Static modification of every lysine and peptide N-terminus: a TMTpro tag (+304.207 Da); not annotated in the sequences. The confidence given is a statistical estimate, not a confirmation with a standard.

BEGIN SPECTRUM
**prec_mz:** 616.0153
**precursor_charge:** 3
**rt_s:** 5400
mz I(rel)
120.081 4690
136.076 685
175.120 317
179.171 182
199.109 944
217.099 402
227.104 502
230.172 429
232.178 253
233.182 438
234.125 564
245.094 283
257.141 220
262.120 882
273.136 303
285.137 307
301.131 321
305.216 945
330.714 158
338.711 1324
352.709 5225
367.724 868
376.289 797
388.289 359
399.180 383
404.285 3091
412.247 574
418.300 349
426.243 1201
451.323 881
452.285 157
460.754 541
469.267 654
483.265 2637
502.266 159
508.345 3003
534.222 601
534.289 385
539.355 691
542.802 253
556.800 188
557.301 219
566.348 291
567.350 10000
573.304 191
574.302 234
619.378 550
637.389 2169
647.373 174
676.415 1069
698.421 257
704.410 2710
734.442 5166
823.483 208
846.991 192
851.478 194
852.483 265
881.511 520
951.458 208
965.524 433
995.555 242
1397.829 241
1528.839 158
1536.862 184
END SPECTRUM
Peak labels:
120.081  Imm-F
136.076  Imm-Y
199.109  int(PE-CO)
227.104  int(PE)
234.125  int(FN-CO)
257.141  int(HF-CO)
262.120  int(FN)
273.136  int(YH-CO)
285.137  int(HF)
301.131  int(YH)
305.216  intact tag
352.709  b3++
367.724  y4++
376.289  a1
399.180  int(HFN)
404.285  b1
426.243  b4++
451.323  y1
483.265  b5++
508.345  y2
539.355  a2
556.800  b6++
557.301  b6++ iso1
567.350  b2
619.378  y3-H2O
637.389  y3
676.415  a3
704.410  b3
734.442  y4
823.483  a4
851.478  b4
881.511  y5
965.524  b5
995.555  y6
Top hit: VYHFNFPEGK
Certainty: 0.99
PTMs: only the fixed ones
Calculated monoisotopic mass: 1845.0070 Da
Precursor error: +9.2 ppm
Intensity explained: 84%
Bonds covered: 9 of 9
Taxon: Mus musculus
Precursor neutral mass: 1845.024 Da
Residues whose order the peaks leave open: none

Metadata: Source species: Mus musculus. Conditions of this sample: run type: fraction series; material: hippocampus; fraction: 15. Digestion of the proteins employed trypsin. Spectra were acquired by HCD fragmentation; the instrument was Orbitrap Exploris 480.